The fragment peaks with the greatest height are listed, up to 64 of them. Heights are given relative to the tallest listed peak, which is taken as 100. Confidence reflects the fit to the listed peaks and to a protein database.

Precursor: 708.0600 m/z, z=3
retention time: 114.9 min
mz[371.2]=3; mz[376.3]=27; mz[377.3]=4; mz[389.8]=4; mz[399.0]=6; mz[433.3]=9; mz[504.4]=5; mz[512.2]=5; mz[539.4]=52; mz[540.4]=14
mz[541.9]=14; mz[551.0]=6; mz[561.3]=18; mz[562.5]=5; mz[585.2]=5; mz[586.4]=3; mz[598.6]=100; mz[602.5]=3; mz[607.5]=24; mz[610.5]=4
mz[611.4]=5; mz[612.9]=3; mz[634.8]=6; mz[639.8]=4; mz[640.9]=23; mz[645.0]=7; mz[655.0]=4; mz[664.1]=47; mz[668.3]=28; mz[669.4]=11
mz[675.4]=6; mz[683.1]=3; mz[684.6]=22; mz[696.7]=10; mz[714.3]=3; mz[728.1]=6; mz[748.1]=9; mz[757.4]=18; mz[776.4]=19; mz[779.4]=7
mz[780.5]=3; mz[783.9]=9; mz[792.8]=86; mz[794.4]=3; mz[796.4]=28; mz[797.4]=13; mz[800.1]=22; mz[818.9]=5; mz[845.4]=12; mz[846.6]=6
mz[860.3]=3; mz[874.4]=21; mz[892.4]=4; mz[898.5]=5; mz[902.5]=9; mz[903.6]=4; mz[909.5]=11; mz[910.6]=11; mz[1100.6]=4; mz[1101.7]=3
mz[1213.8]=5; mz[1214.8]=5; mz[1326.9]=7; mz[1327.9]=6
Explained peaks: y1 376.3; y2 539.4; y3 668.3; y4 796.4; y5 909.5; b4 714.3; b5 845.4; b6 902.5; b8 1100.6; b8^2 551.0; b9^2 607.5; b10^2 664.1; b11^2 728.1; b12^2 792.8; y4-NH3 779.4; b8-H2O^2 541.9; b9-H2O^2 598.6; b12-H2O^2 or b12-NH3^2 783.9; y1 M+1 377.3; y2 M+1 540.4; y3 M+1 669.4; y4-NH3 M+1 780.5; y4 M+1 797.4; b5 M+1 846.6; b6 M+1 903.6; b8 M+1 1101.7
Assignment: (tmt)-QVEQMGPTLLQEYK(tmt) [secure, 99%]
Chemical formula: C89[13C]8H158N20[15N]2O28S
Calculated monoisotopic mass: 2121.1546 Da
Matched intensity: 63%
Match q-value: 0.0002
From protein: Phosphomannomutase (PAPYR_774, A0ABQ8UYW3)
Location: 53-66
Taxon: Paratrimastix pyriformis
Order taken from the database: Q1-Q4, P7-T8

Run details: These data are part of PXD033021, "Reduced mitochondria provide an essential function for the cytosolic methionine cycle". Species: Paratrimastix pyriformis. The protease here was trypsin. Run on Orbitrap Fusion, fragmented with CID. Fragment m/z values are accurate only to about 0.5.